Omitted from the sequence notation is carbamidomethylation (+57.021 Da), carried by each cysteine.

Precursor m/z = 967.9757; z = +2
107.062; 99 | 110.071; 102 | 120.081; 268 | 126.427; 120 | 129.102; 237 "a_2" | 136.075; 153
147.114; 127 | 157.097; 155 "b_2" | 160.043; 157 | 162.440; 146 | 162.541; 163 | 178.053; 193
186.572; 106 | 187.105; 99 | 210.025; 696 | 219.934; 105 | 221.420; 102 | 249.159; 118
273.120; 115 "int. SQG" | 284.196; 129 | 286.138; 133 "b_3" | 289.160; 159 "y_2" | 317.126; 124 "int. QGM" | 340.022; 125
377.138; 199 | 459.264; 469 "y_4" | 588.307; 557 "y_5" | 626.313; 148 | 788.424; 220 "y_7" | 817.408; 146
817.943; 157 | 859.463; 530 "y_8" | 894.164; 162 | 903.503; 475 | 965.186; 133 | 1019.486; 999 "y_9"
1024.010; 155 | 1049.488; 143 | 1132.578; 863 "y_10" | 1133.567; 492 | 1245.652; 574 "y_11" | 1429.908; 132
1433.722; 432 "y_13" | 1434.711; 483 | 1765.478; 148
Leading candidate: GVESQGMLLCASIEGINR isolated at M+1, probability 90%
PTMs: only the fixed ones
Calculated mass: 1932.9397 Da
Explained intensity: 48%
From protein: Tyrosine--tRNA ligase, cytoplasmic (YARS1, P54577)
Protein positions: 433-450

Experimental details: This sample is of Homo sapiens origin. Sample conditions: material: UPS1 protein standard spike-in; dose: 300 fmol UPS1; method: Q Exactive shotgun LC-MS/MS. Proteins were subjected to digestion with trypsin. The peptide ions were fragmented by HCD.